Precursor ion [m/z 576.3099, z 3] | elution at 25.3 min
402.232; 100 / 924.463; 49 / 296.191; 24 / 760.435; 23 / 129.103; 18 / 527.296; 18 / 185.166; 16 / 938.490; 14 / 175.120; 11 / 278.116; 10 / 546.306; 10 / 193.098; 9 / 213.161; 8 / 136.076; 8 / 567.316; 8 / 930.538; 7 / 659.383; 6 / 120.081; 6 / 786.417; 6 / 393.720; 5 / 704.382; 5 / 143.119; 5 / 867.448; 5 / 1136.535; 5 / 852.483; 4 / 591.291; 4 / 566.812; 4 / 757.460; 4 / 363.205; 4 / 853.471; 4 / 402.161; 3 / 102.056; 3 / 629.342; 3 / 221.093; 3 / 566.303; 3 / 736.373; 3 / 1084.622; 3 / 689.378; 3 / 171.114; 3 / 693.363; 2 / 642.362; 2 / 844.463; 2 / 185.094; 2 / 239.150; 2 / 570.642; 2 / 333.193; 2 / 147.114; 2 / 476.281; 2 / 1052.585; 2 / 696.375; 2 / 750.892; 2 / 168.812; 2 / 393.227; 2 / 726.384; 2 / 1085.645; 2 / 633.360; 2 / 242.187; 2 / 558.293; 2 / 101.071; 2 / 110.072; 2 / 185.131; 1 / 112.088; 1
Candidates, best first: {"VRYFVSGDPDLFRR": 0.90}
PTMs: none
Molecular formula: C79H119N23O21
Explained intensity: 49%
Bond coverage: 6 of 13
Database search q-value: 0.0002
Source protein: Glutamate racemase (murI, A0A8S0XA50)
Protein positions: 261-274
Protein's organism: Acididesulfobacillus acetoxydans
Measured neutral mass: 1725.908 Da
Annotated peaks:
402.232; 100 "y6^2+" / 924.463; 49 "b8" / 296.191; 24 "y4^2+" / 760.435; 23 "?" / 129.103; 18 "?" / 527.296; 18 "?" / 185.166; 16 "?" / 938.490; 14 "?" / 175.120; 11 "y1" / 278.116; 10 "?" / 546.306; 10 "?" / 193.098; 9 "?" / 213.161; 8 "?" / 136.076; 8 "immonium Y" / 567.316; 8 "?" / 930.538; 7 "?" / 659.383; 6 "?" / 120.081; 6 "immonium F" / 786.417; 6 "?" / 393.720; 5 "y6-NH3^2+" / 704.382; 5 "?" / 143.119; 5 "?" / 867.448; 5 "?" / 1136.535; 5 "b10" / 852.483; 4 "?" / 591.291; 4 "?" / 566.812; 4 "?" / 757.460; 4 "?" / 363.205; 4 "?" / 853.471; 4 "?" / 402.161; 3 "?" / 102.056; 3 "?" / 629.342; 3 "internal PDLFR" / 221.093; 3 "?" / 566.303; 3 "b4" / 736.373; 3 "y12^2+" / 1084.622; 3 "?" / 689.378; 3 "y5-NH3" / 171.114; 3 "?" / 693.363; 2 "?" / 642.362; 2 "?" / 844.463; 2 "?" / 185.094; 2 "?" / 239.150; 2 "b2-NH3" / 570.642; 2 "?" / 333.193; 2 "b5^2+" / 147.114; 2 "?" / 476.281; 2 "?" / 1052.585; 2 "?" / 696.375; 2 "?" / 750.892; 2 "?" / 168.812; 2 "?" / 393.227; 2 "y6-H2O^2+" / 726.384; 2 "?" / 1085.645; 2 "?" / 633.360; 2 "?" / 242.187; 2 "?" / 558.293; 2 "?" / 101.071; 2 "?" / 110.072; 2 "?" / 185.131; 1 "?" / 112.088; 1 "immonium R-NH3"
Another precursor seems to contribute: GYGITLGNSLR (2+), giving 221.093 b2 | 278.116 b3 | 546.306 y5 | 659.383 y6 | 760.435 y7 | 930.538 y9

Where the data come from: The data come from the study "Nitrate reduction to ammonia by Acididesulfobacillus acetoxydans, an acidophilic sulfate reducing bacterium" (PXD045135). Source species: Acididesulfobacillus acetoxydans. The sample: strain: DSM 29876; material: cells; medium: anoxic basal medium with glycerol and yeast extract; time: mid-exponential phase; treatment: sulfate as electron acceptor (20 mM sulfate). The proteins underwent trypsin digestion. The mass spectrometer used was Orbitrap Exploris 480, with HCD as the fragmentation method.